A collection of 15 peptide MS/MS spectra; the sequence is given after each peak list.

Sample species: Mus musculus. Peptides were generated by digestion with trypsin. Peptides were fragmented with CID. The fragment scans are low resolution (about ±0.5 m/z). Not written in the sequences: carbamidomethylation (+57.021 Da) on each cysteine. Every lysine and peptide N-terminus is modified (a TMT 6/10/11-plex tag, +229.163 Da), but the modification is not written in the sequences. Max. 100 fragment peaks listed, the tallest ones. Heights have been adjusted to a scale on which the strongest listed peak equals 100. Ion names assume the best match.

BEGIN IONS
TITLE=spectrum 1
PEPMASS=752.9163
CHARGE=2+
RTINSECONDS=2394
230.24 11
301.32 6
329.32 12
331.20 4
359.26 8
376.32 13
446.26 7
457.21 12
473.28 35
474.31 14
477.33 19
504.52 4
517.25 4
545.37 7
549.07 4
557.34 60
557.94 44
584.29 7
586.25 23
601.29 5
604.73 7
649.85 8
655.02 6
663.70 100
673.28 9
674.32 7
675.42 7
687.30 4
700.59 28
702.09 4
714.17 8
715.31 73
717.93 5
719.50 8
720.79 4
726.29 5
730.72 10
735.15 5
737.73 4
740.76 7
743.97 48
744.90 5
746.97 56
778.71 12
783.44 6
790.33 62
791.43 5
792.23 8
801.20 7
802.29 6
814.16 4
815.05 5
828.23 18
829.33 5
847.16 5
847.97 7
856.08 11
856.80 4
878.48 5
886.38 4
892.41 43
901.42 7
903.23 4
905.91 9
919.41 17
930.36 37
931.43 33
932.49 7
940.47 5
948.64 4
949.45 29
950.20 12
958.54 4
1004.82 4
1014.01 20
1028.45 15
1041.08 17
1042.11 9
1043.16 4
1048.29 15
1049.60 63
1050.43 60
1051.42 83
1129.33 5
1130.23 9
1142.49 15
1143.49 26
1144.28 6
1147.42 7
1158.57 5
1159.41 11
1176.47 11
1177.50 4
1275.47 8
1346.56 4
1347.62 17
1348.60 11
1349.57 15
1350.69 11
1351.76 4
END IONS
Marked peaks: b4 (715.31), y5 (790.33), prec-H2O²⁺ (743.97), b3 (586.25), y2 (477.33), y6 (919.41), b7 (1028.45), y1 (376.32), b1 (329.32), b2 (457.21), y8 (1176.47), y8-NH3 (1159.41), y1-NH3 (359.26), y6-H2O (901.42), y4-H2O (675.42), a1 (301.32), y8-H2O (1158.57), y5+i (791.43), a4 (687.30), y8+i (1177.50)
Candidates, best first: {"VQEEPSETK": 0.98}

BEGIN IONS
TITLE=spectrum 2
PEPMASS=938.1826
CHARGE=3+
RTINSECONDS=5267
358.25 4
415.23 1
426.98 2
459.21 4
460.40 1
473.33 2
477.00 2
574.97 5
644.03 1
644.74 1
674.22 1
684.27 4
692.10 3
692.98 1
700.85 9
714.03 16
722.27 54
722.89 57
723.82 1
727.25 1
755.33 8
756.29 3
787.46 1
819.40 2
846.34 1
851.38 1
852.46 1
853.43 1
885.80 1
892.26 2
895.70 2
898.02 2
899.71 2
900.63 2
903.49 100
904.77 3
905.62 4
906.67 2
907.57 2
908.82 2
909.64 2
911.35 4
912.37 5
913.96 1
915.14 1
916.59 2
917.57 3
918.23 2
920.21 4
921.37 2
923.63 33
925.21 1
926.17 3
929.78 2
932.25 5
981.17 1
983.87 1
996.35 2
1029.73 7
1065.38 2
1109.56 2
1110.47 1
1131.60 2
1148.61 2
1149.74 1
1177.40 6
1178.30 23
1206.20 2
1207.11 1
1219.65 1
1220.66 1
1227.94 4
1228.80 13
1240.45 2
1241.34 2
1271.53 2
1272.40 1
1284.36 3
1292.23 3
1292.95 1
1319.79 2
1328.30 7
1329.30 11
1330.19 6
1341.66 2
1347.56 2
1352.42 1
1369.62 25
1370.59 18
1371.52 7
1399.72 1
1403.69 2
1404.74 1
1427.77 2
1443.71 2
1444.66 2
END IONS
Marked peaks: y13²⁺ (722.89), b11 (1369.62), b11+i (1370.59), b5 (755.33), y19²⁺ (1029.73), prec-H2O³⁺ (932.25), y10²⁺ (574.97), b1 (358.25), b2 (459.21), b4 (684.27), b5+i (756.29), b9 (1109.56), y16²⁺ (908.82), y10 (1148.61), a11 (1341.66), b9+i (1110.47), y10+i (1149.74), b2+i (460.40)
Candidates, best first: {"QTPQAPSGLMEPPTPVTPVVQRPR": 0.99}

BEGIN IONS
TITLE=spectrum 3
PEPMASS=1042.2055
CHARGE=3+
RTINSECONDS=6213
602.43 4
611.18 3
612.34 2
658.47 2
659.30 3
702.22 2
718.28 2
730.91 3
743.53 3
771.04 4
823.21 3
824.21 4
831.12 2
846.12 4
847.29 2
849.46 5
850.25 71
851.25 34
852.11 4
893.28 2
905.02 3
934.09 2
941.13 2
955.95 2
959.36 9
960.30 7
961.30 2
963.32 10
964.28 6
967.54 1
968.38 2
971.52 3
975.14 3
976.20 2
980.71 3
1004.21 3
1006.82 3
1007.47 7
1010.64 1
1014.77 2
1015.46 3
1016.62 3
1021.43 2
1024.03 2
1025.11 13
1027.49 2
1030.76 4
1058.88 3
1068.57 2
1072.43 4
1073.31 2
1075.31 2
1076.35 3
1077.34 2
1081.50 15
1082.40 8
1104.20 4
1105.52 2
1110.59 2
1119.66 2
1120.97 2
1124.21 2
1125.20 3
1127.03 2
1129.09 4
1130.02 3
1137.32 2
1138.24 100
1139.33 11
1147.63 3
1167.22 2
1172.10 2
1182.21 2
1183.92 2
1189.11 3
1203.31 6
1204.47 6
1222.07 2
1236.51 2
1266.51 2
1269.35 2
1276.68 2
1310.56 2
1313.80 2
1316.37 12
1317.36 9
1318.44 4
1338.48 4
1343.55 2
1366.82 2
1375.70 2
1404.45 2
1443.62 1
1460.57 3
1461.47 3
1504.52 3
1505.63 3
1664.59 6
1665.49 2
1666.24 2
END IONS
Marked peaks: b19²⁺ (1138.24), y5 (850.25), y5+i (851.25), b18²⁺ (1081.50), b17²⁺ (1025.11), b10 (1316.37), y6 (963.32), b10+i (1317.36), b13 (1664.59), y6+i (964.28), y11 (1460.57), b12 (1504.52), b12+i (1505.63), y11+i (1461.47), b13+i (1665.49)
Candidates, best first: {"TISEDSIEVLSTCPSEALIPDDFK": 0.90}

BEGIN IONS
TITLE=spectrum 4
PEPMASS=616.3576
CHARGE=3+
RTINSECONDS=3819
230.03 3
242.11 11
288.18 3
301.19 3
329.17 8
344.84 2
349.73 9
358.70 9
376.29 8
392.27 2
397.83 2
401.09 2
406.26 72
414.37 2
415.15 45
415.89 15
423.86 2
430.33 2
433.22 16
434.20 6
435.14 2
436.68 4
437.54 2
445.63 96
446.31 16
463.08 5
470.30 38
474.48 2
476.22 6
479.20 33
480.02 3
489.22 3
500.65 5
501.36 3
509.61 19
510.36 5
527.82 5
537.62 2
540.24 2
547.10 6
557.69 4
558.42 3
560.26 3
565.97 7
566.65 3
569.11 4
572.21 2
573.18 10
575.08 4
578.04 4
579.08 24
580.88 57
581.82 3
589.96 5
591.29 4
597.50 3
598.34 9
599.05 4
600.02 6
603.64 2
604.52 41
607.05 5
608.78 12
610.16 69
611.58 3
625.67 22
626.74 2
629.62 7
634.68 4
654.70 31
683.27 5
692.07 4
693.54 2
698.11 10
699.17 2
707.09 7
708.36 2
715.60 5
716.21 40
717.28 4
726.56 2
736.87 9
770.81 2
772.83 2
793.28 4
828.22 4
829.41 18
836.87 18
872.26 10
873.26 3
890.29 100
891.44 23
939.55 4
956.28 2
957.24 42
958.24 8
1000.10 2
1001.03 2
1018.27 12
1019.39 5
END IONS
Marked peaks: y7 (890.29), y7²⁺ (445.63), prec-H2O³⁺ (610.16), b6²⁺ (415.15), b7 (957.24), b5 or b11²⁺ (716.21), b7-H2O²⁺ (470.30), b7²⁺ (479.20), y4 (579.08), y7+i (891.44), b10-H2O²⁺ (625.67), y8²⁺ (509.61), b6 (829.41), b13²⁺ (836.87), y3 (415.89), y8 (1018.27), b5-H2O (698.11), y7-H2O (872.26), b5²⁺ (358.70), b1 (329.17), b7+i (958.24), y8+i (1019.39), y5 (692.07), y6 (793.28), y7-H2O+i (873.26)
Candidates, best first: {"VTQGTLQPTLYQIR": 0.99}

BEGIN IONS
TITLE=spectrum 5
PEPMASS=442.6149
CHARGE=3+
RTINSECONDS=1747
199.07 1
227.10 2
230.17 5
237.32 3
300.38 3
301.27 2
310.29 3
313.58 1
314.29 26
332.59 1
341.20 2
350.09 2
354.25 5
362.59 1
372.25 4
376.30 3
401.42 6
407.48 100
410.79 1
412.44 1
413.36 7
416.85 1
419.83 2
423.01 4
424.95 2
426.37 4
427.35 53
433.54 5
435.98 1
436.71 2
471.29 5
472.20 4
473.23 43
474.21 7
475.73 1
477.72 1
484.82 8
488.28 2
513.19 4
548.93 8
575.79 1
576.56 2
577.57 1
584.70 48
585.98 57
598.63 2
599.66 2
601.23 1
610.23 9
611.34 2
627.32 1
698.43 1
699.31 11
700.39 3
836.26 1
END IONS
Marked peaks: b6²⁺ (427.35), y2 (473.23), b4²⁺ (314.29), y4 (699.31), b4-NH3 (610.23), y2+i (474.21), b3 (471.29), b2 (372.25), y7²⁺ (513.19), y1 (376.30), y4+i (700.39), b4-NH3+i (611.34)
Candidates, best first: {"AAVRPEPK": 0.99}

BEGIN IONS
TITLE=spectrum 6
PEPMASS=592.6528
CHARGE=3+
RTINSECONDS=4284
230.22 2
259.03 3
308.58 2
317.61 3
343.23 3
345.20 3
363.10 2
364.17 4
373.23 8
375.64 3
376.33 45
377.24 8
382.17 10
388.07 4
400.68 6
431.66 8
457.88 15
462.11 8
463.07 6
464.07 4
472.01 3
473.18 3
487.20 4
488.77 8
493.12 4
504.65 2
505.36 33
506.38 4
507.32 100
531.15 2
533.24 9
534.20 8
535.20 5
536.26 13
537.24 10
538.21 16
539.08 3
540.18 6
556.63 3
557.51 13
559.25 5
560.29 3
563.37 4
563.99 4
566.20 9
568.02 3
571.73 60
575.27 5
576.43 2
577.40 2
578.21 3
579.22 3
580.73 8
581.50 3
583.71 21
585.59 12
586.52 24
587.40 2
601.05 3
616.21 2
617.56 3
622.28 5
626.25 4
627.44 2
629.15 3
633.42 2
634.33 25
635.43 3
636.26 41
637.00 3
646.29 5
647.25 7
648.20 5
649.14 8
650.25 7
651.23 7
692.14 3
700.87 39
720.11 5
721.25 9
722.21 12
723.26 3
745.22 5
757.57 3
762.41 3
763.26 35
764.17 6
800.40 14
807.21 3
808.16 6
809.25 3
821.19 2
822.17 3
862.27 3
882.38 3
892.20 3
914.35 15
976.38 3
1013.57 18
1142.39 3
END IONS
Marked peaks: b7²⁺ (507.32), b8²⁺ (571.73), y1 (376.33), b9²⁺ (636.26), b10²⁺ (700.87), y4 (763.26), y2 (505.36), y3 (634.33), b7 (1013.57), y7²⁺ (538.21), b6²⁺ (457.88), b6 (914.35), b5 (800.40), y4²⁺ (382.17), y1+i (377.24), y4+i (764.17), y2+i (506.38), y3+i (635.43), b1 (345.20)
Candidates, best first: {"DIQDVNVEEEK": 0.99}

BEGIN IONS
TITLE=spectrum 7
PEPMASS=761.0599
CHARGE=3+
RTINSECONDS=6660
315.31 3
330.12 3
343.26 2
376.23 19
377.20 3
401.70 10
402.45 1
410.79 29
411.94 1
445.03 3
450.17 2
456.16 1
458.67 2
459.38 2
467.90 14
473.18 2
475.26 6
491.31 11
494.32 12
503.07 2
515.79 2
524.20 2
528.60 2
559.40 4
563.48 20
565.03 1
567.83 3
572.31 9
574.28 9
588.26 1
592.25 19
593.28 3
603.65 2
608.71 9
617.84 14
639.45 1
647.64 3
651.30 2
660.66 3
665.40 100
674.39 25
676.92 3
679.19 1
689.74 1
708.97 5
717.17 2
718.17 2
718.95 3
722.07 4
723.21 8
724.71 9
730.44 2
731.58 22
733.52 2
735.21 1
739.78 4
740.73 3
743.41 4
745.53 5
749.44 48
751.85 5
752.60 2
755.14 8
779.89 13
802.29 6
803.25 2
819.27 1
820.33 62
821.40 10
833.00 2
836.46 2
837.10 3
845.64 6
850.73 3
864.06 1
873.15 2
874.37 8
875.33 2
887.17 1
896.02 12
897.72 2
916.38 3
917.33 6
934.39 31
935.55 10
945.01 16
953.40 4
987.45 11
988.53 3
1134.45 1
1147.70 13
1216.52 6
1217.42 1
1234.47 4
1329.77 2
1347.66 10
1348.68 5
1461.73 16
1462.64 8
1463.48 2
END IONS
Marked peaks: b9-H2O²⁺ (665.40), y5 (820.33), y6 (934.39), y5²⁺ (410.79), b9²⁺ (674.39), b10²⁺ (731.58), y3 (592.25), y1 (376.23), b10 (1461.73), y6²⁺ (467.90), b8²⁺ (617.84), b7 (1147.70), b11²⁺ (779.89), b6²⁺ (494.32), b13²⁺ (896.02), y2 (491.31), b6 (987.45), y5+i (821.40), y6+i (935.55), b9 (1347.66), b7²⁺ or y3-H2O (574.28), b8-H2O²⁺ (608.71), prec-H2O³⁺ (755.14), b10+i (1462.64), y4 (723.21), b5 (874.37), b8-H2O (1216.52), y6-NH3 (917.33), b12²⁺ (845.64), y5-H2O (802.29), b4 (745.53), b9+i (1348.68), b14²⁺ (953.40), b8 (1234.47), y8²⁺ (567.83), y3+i (593.28), a1 (315.31), b6+i (988.53), y1+i (377.20), y6-H2O (916.38), b1 (343.26), b12-H2O²⁺ (836.46), y5-H2O+i (803.25), b5+i (875.33), b8-H2O+i (1217.42)
Candidates, best first: {"LLCEELCSLNPMTDK": 0.99}

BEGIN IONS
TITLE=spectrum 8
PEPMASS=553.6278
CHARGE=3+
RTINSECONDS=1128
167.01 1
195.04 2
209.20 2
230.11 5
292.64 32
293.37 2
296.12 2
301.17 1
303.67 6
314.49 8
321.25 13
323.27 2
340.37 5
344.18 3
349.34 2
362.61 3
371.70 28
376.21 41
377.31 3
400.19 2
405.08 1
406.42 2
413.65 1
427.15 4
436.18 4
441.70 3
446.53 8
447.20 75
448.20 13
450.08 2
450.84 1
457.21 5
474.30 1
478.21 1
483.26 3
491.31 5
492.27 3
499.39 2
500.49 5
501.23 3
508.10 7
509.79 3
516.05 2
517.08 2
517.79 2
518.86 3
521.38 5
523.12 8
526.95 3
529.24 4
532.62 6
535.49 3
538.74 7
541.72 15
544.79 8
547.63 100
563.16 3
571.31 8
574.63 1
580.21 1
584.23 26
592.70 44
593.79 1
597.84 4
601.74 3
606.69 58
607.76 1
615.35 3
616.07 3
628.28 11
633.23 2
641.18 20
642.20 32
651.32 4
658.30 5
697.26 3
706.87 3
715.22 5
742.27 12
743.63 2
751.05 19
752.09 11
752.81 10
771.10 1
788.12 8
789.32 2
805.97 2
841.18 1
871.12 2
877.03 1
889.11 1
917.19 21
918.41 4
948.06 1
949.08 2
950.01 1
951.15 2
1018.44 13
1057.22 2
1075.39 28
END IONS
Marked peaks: prec-H2O³⁺ (547.63), y2 (447.20), b9²⁺ (606.69), y9-H2O²⁺ (592.70), y1 (376.21), y3²⁺ (292.64), b10²⁺ (642.20), b8 (1075.39), y5²⁺ (371.70), y3 (584.23), b6 (917.19), y4 (641.18), y2+i (448.20), y4²⁺ (321.25), b7 (1018.44), y5 (742.27), b4 (628.28), y8²⁺ (544.79), b3 (571.31), b2 (457.21), y10²⁺ (658.30), y6²⁺ (436.18), y9²⁺ (601.74), b1 (344.18), y1+i (377.31)
Candidates, best first: {"NLNGCETGHAK": 0.99}

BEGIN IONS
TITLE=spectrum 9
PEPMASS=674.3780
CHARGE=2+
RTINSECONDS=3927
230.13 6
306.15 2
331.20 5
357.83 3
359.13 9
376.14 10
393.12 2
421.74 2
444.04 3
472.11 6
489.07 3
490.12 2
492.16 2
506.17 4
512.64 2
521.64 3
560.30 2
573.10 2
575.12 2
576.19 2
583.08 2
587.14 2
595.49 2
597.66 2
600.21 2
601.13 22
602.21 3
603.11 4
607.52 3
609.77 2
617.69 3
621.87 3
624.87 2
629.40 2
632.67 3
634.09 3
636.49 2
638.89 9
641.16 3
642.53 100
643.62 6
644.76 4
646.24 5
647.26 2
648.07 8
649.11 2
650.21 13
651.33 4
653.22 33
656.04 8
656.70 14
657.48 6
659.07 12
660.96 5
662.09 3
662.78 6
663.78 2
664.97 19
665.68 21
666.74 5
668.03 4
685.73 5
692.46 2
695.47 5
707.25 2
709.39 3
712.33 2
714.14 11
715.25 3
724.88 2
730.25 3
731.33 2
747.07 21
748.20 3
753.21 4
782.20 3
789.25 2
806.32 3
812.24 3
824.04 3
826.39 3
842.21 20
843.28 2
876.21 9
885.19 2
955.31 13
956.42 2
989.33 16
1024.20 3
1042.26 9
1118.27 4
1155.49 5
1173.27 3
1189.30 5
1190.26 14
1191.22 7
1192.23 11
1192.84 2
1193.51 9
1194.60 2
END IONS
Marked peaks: b3 (601.13), y6 (747.07), b5 (842.21), prec-H2O²⁺ (664.97), y8 (989.33), b6 (955.31), b4 (714.14), y7 (876.21), b1 (359.13), b7 (1042.26), b2 (472.11), b8-H2O (1155.49), y5 (634.09), b3+i (602.21), y4-NH3 (489.07), b4+i (715.25), y6+i (748.20), y6-NH3 (730.25), a2 (444.04), b6+i (956.42), a3 (573.10), b5+i (843.28), b3-H2O (583.08)
Candidates, best first: {"ELELQISMR": 0.99}

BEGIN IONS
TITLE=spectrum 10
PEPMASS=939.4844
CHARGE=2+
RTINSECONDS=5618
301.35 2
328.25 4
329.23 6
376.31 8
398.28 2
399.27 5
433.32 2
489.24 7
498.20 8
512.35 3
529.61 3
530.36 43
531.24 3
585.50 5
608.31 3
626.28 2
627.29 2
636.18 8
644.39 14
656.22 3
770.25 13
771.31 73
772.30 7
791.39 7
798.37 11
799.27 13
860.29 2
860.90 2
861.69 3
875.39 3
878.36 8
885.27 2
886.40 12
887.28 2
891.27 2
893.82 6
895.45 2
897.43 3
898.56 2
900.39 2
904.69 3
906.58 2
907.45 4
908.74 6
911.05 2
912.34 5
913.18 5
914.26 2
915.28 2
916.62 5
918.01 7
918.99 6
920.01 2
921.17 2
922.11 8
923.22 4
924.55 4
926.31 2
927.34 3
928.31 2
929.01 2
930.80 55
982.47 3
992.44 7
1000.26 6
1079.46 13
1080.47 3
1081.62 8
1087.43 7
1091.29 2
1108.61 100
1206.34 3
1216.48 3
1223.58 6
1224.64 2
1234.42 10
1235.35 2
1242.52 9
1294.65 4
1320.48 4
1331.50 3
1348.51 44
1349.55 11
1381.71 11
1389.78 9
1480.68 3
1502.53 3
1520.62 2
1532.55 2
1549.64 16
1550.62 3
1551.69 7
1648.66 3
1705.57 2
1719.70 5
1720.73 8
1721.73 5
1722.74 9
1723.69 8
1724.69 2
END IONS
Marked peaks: a4 (771.31), prec-H2O²⁺ (930.80), b9 (1348.51), y3 (530.36), y11 (1549.64), y4 (644.39), y8 (1079.46), b4 (799.27), b5 (886.40), b9+i (1349.55), b8 (1234.42), y9 (1242.52), y10 (1389.78), b3 (636.18), y6 (878.36), y1 (376.31), b7 (1087.43), b2 (489.24), y7 (992.44), y5 (791.39), b6 (1000.26), b1 (329.23), a9 (1320.48), y3+i (531.24), b11 (1502.53), b8-H2O (1216.48), b6-H2O (982.47), a3 (608.31), b9-NH3 (1331.50), y8+i (1080.47), y11+i (1550.62), y2 (433.32), b5+i (887.28), y4-NH3 (627.29), y4-H2O (626.28), b8+i (1235.35)
Candidates, best first: {"VCFYSNSFNPGK": 0.99}

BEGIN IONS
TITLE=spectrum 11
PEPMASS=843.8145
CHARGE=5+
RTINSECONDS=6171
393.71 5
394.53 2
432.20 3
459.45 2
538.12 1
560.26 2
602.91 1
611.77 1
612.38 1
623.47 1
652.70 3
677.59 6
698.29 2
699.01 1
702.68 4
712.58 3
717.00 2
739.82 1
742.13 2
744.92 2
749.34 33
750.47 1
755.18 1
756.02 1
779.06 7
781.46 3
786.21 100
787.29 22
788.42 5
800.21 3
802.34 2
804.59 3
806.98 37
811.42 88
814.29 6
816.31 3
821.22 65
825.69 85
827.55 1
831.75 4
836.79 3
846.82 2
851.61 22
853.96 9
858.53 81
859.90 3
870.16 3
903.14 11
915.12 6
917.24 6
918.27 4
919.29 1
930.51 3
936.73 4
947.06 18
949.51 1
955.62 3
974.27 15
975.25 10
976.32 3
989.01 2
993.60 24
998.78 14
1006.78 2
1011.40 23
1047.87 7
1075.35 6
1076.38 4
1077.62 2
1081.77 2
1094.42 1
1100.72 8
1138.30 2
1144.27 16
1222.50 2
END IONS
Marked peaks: y6 (786.21), y6+i (787.29), y8 (974.27), b25³⁺ (998.78), b22³⁺ (903.14), y8+i (975.25), y7 (917.24), y9 (1075.35), y6²⁺ (393.71), y9+i (1076.38), y7+i (918.27), y3 (432.20)
Candidates, best first: {"ERPEISLPSDFEHTIHVGFDAVTGEFTGMPEQWAR": 0.98}

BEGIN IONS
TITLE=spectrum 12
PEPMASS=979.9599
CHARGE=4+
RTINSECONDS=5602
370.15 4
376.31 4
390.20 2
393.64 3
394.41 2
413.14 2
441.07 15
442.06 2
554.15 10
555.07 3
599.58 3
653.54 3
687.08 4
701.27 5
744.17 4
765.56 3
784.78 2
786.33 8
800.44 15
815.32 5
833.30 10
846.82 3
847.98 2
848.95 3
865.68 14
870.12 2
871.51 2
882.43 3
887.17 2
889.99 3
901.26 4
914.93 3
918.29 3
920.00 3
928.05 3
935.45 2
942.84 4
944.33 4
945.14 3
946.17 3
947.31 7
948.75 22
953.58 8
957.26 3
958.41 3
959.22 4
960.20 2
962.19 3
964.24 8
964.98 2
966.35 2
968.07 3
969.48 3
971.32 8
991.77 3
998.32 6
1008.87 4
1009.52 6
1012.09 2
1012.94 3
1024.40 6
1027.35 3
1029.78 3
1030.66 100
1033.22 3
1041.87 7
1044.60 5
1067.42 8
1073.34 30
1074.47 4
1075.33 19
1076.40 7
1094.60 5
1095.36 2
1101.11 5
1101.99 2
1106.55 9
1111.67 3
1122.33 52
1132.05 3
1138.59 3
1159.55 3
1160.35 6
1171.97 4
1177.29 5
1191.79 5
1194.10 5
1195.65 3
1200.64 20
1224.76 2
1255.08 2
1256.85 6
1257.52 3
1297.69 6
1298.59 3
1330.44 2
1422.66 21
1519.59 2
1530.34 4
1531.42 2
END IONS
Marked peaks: y7 (1030.66), y9-H2O (1200.64), y14²⁺ (865.68), b15²⁺ (971.32), y5 (786.33), y1 (376.31)
Candidates, best first: {"FCASGPYGGEDCPQWM[Oxidation]VPITISTSEDPNQAK": 0.90}

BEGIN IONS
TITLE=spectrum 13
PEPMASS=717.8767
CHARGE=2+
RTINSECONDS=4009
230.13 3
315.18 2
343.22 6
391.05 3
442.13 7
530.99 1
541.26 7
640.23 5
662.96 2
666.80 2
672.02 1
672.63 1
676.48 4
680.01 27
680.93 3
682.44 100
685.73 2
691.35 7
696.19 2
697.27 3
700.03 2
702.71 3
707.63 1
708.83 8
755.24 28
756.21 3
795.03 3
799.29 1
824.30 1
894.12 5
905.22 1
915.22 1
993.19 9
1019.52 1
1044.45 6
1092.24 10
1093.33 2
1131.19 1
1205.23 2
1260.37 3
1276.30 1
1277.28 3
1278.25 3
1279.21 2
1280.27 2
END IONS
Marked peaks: b5 (755.24), y5 (680.01), y9 (1092.24), y8 (993.19), prec-H2O²⁺ (708.83), b2 (442.13), b3 (541.26), b7 (1044.45), b1 (343.22), b4 (640.23), y7 (894.12), b9 (1260.37), b5+i (756.21), y5+i (680.93), y3 (391.05), y6 (795.03), a1 (315.18), y9+i (1093.33)
Candidates, best first: {"LVVVDCESER": 0.99}

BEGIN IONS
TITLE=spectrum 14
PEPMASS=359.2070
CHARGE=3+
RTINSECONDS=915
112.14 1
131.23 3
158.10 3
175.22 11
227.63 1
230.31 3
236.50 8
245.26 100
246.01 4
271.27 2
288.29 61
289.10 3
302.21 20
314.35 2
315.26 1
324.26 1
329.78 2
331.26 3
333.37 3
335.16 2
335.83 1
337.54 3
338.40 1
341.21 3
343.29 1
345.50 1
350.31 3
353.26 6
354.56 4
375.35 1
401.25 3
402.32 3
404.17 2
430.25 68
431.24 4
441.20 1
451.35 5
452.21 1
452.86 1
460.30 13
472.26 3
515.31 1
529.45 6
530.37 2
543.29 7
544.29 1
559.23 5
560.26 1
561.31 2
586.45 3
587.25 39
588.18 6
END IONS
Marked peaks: y4²⁺ (245.26), b3 (587.25), y1 (175.22), b3+i (588.18), b6²⁺ (451.35), a3 (559.23), b2 (472.26), y3-NH3 (401.25)
Candidates, best first: {"ELDASRR": 0.90}

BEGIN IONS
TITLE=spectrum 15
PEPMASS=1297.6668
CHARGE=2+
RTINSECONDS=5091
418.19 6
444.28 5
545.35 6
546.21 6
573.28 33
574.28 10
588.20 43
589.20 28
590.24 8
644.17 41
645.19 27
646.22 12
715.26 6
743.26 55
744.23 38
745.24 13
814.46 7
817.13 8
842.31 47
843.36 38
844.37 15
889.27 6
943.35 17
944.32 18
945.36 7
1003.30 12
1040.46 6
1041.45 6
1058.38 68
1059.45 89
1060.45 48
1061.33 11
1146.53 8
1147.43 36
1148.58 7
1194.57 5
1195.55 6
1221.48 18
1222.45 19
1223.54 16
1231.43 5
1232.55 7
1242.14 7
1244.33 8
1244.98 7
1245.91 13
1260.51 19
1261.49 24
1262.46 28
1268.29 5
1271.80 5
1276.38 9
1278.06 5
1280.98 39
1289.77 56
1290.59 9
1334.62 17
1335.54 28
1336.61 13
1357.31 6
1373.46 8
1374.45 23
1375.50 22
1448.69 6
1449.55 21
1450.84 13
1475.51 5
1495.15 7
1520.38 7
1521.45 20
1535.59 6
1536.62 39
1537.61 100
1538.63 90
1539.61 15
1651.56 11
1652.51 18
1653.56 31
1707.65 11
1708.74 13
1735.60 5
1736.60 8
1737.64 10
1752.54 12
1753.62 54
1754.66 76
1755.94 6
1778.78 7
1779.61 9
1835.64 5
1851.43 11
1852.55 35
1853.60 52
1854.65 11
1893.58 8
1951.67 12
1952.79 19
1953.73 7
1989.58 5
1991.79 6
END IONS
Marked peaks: y11 (1059.45), b8 (1058.38), b5 (743.26), y11+i (1060.45), b6 (842.31), y6 (588.20), b4 (644.17), y15 (1536.62), b3 (573.28), y13 (1260.51), b9 (1221.48), b7 (943.35), b10 (1334.62), y17 (1752.54), y16 (1651.56), b3+i (574.28), y8 (817.13), y12 (1146.53), y14 (1373.46), a6 (814.46), b8-H2O (1040.46), a5 (715.26), b11 (1448.69), b12 (1535.59), a3 (545.35), y4 (418.19), b2 (444.28), y17-NH3 (1735.60)
Candidates, best first: {"LTEAVVTDYLNSGNANDAVSGVR": 0.99}